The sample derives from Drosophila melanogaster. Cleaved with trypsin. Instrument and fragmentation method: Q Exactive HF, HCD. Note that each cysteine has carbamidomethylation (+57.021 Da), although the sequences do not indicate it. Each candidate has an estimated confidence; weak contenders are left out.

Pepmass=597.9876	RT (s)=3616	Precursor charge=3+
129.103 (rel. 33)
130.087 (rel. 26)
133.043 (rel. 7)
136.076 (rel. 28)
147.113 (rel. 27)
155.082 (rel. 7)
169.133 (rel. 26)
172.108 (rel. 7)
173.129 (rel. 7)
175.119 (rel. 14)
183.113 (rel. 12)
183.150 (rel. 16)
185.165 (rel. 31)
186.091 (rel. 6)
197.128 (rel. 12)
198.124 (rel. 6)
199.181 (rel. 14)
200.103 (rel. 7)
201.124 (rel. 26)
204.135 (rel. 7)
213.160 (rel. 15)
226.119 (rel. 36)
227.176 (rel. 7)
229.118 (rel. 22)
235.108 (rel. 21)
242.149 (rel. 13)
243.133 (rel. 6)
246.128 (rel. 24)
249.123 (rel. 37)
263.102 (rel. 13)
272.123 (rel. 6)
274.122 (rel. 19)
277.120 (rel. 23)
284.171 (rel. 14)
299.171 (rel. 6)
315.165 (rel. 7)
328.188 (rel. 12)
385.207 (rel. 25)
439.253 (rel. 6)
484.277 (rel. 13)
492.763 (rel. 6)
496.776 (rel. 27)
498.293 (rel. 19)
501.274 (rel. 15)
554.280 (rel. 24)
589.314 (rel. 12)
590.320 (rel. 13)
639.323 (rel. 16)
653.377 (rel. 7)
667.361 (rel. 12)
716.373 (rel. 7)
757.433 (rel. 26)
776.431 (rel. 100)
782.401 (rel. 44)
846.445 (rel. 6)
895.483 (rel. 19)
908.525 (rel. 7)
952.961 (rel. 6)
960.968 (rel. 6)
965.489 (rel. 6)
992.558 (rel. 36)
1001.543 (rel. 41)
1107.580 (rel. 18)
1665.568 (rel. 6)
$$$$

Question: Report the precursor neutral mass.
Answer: The m/z less the proton mass (1.00728), all multiplied by 3, is 1790.941 Da.

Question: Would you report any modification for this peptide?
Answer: No, none to report.

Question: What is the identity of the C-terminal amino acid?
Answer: Lysine, K.

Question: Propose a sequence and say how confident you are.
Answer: QAVCLIDPLEQQLHK (0.99)

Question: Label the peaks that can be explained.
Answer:
147.11	y1
284.17	y2
653.38	y5
782.40	y6
895.48	y7
992.56	y8
496.78	y8^2+
1107.58	y9
200.10	b2
299.17	b3
129.10	y1-H2O
130.09	y1-NH3
439.25	y7-H2O^2+
554.28	b5-H2O
667.36	b6-H2O
172.11	a2
133.04	imm(C(cam))

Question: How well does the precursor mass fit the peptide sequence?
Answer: We calculate m/z 597.9856, so the error is +3.4 ppm.

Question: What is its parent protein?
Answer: LD21269p (Dmel\CG7182, Q9VSI1), residues 393 to 407.

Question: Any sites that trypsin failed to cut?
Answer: It has none.

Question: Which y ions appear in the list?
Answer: y1, y2, y5, y6, y7, y8 and y9.